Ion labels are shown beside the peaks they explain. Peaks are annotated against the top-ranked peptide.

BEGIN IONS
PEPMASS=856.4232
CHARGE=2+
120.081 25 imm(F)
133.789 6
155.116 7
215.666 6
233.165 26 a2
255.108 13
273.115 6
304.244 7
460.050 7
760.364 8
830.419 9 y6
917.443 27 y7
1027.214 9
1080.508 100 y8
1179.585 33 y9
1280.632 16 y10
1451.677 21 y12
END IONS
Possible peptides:
* FLGNTVYSD(cam)QQLNR 0.35
Neutral mass: 1710.832 Da

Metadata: The biological material was derived from Flavobacterium johnsoniae. Sample details: strain: CJ1827 (streptomycin-resistant derivative of ATCC 17061); material: cell lysate; medium: Casitone Yeast Extract (CYE); extract: anti-GFP co-immunoprecipitation after DSSO cross-linking. Protease for the digest: trypsin. Analysis was carried out on Q Exactive Plus. The software merged each recognised isotope cluster into one peak at charge 1.